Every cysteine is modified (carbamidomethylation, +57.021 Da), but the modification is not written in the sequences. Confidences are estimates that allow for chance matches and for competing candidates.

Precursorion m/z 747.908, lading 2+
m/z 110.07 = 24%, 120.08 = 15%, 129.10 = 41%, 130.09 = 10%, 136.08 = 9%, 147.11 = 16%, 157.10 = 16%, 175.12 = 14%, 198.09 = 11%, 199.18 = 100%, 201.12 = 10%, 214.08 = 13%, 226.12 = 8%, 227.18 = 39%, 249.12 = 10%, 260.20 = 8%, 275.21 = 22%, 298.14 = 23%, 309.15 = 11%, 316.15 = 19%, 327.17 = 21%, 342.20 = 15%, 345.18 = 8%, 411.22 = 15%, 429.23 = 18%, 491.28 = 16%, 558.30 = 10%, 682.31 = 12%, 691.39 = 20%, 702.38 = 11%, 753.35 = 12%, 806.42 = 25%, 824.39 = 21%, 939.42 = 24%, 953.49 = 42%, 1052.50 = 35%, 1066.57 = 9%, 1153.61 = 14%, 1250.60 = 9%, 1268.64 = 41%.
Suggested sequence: IIDSLFN(deam)TVTDKK (confidence 99%)
Explained intensity: 68%
Protein match: UDP-glucose 6-dehydrogenase (UGDH, O60701)
Protein's organism: Homo sapiens
Neutral mass: 1493.801 Da
Identified fragments: {"147.11": "y1", "275.21": "y2", "491.28": "y4", "691.39": "y6", "806.42": "y7", "953.49": "y8", "1066.57": "y9", "1153.61": "y10", "1268.64": "y11", "227.18": "b2", "342.20": "b3", "429.23": "b4", "129.10": "y1-H2O", "130.09": "y1-NH3", "411.22": "b4-H2O", "199.18": "a2", "201.12": "SL internal", "298.14": "IDS-H2O internal", "316.15": "IDS internal", "327.17": "TDK-H2O internal", "345.18": "TDK internal", "120.08": "imm(F)"}

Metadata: Sample species: Homo sapiens. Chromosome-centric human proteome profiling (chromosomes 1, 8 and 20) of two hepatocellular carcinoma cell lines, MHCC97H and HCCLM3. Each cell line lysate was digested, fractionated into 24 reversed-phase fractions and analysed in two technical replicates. The sample: run type: fraction series; strain: HCCLM3; material: cells; health: hepatocellular carcinoma; method: Q Exactive, data-dependent LC-MS/MS. The technique used to fragment the peptides was HCD.